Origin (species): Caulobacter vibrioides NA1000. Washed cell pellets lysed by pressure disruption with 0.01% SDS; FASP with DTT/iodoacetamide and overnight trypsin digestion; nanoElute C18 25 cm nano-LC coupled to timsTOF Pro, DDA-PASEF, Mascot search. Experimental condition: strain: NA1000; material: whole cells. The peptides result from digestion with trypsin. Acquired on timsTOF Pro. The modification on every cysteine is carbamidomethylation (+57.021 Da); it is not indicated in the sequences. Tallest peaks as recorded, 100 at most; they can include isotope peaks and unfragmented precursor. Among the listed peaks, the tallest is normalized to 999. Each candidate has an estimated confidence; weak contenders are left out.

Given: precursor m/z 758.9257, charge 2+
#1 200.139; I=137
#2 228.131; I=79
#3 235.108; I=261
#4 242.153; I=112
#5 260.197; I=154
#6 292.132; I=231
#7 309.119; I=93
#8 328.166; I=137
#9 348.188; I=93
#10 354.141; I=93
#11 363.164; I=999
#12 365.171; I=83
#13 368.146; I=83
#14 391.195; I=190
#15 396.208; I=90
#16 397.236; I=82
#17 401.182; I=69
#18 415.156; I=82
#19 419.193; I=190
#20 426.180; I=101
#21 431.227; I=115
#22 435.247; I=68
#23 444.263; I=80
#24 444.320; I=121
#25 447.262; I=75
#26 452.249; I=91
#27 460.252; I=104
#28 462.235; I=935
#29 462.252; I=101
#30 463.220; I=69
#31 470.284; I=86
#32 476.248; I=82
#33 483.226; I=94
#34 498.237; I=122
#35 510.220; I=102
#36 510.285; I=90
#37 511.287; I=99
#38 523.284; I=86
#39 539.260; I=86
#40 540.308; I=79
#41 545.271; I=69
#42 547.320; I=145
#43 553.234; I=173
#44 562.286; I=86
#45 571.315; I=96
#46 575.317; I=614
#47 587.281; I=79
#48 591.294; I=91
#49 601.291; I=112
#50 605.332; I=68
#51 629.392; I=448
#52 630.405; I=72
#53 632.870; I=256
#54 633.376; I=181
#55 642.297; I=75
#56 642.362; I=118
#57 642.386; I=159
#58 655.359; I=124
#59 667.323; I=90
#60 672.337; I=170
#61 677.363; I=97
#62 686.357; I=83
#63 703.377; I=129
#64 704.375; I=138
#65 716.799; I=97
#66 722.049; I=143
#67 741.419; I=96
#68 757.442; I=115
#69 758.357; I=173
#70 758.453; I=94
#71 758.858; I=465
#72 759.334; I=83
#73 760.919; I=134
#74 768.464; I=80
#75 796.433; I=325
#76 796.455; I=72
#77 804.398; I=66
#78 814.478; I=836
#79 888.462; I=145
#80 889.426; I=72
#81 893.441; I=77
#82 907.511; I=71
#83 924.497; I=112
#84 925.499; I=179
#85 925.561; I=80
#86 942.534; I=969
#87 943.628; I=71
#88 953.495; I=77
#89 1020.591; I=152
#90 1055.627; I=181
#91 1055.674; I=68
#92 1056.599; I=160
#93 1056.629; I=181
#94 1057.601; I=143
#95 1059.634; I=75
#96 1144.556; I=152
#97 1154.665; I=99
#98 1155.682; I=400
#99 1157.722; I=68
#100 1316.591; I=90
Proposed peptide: AYQVLQGQGQAIIK
Estimated probability: 99%
Mods: none | Elemental formula: C68H113N19O20 | Error: -2.7 ppm | Share of listed intensity explained: 42% | Bonds covered: 8 of 13 | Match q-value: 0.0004 | Source protein: Methyltransferase (CCNA_01069, A0A0H3C8J9) | Protein positions: 464-477 | Species: Caulobacter vibrioides | Residues the ladder does not order: A1-Y2, G7-Q8, G9-Q10, A11-I12, I13-K14
Peaks accounted for:
| m/z | ion |
|---|---|
| 235.108 | b2 |
| 260.197 | y2 |
| 292.132 | int YQ |
| 363.164 | b3 |
| 391.195 | int YQV |
| 444.320 | y4 |
| 462.235 | b4 |
| 547.320 | a5 |
| 575.317 | b5 |
| 629.392 | y6 |
| 686.357 | b6-NH3 |
| 703.377 | b6 |
| 814.478 | y8 |
| 888.462 | b8 |
| 925.499 | y9-NH3 |
| 942.534 | y9 |
| 1055.627 | y10 |
| 1056.629 | y10 isotope |